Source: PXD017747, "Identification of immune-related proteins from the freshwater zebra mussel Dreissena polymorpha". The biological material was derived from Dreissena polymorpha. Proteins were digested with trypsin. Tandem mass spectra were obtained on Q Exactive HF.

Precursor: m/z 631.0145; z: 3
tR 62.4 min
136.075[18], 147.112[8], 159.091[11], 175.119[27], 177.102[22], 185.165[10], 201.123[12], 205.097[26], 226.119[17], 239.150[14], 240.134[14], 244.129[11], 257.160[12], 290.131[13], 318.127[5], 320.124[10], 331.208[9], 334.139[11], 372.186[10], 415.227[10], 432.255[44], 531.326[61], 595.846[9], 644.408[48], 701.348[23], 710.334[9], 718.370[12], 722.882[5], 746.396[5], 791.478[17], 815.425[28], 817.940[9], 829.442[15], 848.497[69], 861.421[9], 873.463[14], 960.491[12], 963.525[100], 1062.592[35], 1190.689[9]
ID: KQDLTDKVDGFLVTGVR
How sure: 99%
Other candidates: nothing close
Modified residues: none | Error: +0.3 ppm | Neutral mass: 1890.022 Da
Peak assignments: y1 (175.119), y3 (331.208), y4 (432.255), y5 (531.326), y6 (644.408), y7 (791.478), y8 (848.497), y9 (963.525), y10 (1062.592), y11 (1190.689), y11^2+ (595.846), y15^2+ (817.940), b2 (257.160), b3 (372.186), b6 (701.348), b7 (829.442), b7^2+ (415.227), y16-17^2+ (873.463), b2-18 (239.150), b2-17 (240.134), internal-GF-28 (177.102), internal-VT (201.123), internal-GF (205.097), internal-DK (244.129), internal-DGF (320.124)